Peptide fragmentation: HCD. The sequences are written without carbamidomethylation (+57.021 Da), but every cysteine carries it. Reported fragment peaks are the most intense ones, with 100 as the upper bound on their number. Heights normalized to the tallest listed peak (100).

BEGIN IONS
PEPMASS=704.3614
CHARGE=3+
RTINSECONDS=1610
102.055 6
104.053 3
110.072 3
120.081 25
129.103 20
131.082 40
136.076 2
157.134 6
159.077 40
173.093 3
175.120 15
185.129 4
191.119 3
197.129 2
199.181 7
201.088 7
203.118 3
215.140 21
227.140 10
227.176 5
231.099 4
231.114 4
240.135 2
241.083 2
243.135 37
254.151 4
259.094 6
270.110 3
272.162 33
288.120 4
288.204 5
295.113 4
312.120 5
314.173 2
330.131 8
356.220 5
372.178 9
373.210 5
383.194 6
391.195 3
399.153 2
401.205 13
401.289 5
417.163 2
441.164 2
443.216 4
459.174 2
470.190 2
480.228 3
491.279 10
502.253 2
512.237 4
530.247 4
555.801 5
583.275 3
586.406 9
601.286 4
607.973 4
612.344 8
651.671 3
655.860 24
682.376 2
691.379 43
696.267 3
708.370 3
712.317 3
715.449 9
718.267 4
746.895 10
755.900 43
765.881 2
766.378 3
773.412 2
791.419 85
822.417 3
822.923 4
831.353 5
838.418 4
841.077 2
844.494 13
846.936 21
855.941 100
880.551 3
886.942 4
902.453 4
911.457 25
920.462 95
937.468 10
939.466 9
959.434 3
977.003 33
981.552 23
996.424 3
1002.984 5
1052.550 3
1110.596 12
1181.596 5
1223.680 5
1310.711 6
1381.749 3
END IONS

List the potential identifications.
1) SALEEAEASLEHEEGKILR (99%)

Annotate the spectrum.
E immonium: 102.055
H immonium: 110.072
a2+: 131.082
int. AL-CO: 157.134
b2+: 159.077
int. EA-CO: 173.093
y1+: 175.120
int. AL: 185.129
int. IL-CO: 199.181
int. EA: 201.088
int. LE-CO: 215.140
int. IL: 227.176
int. EE-CO: 231.099
int. EE-H2O: 241.083
int. LE: 243.135
b3-H2O+: 254.151
int. EE: 259.094
int. EAS-H2O: 270.110
b3+: 272.162
int. EAS: 288.120
y2+: 288.204
int. EEA-H2O: 312.120
int. ALE: 314.173
int. EEA: 330.131
int. LEE: 372.178
a4+: 373.210
b4-H2O+: 383.194
b4+: 401.205
y3+: 401.289
int. ALEE: 443.216
int. EEAE: 459.174
y8++: 491.279
a5+: 502.253
b5-H2O+: 512.237
b5+: 530.247
y9++: 555.801
b6-H2O+: 583.275
y5+: 586.406
b6+: 601.286
y10++: 612.344
y17+++: 651.671
y11++: 655.860
y12-H2O++: 682.376
y12++: 691.379
b7-H2O+: 712.317
y6+: 715.449
y13-H2O++: 746.895
y13++: 755.900
y14++: 791.419
y7+: 844.494
y15-H2O++: 846.936
y15++: 855.941
y16-H2O++: 911.457
y16++: 920.462
y17++: 977.003
y8+: 981.552
y9+: 1110.596
y10+: 1223.680
y11+: 1310.711
y12+: 1381.749